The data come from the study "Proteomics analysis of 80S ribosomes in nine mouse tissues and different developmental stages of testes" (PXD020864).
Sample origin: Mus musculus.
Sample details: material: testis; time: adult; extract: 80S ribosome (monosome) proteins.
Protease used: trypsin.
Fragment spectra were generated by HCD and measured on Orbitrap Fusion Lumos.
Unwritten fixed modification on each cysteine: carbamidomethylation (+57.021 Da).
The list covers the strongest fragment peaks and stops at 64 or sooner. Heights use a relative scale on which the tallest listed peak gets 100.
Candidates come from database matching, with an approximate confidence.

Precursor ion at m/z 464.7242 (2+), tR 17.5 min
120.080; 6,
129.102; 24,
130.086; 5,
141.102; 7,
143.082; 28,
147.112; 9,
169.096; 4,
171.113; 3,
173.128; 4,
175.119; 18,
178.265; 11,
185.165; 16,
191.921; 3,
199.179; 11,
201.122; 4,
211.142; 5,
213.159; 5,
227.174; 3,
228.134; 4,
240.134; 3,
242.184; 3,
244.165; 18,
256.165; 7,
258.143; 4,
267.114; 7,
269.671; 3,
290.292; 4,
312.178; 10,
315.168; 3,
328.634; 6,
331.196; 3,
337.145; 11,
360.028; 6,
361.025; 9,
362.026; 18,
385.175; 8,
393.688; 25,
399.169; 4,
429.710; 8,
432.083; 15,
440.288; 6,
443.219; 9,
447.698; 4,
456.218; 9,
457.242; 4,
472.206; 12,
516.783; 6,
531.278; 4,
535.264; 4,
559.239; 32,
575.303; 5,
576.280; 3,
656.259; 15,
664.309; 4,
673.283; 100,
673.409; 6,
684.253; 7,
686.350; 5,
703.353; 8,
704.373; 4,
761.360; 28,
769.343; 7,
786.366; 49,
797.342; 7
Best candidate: [+43.0058]-VINSCHR, probability 80%
Labelled peaks: 143.082 (b1+), 175.119 (y1+), 228.134 (internal IN), 256.165 (b2+), 312.178 (y2+), 315.168 (internal INS), 328.634 (y5-NH3++), 337.145 (y5++), 385.175 (y6-NH3++), 393.688 (y6++), 457.242 (b4+), 472.206 (y3+), 559.239 (y4+), 656.259 (y5-NH3+), 673.283 (y5+), 769.343 (y6-NH3+), 786.366 (y6+)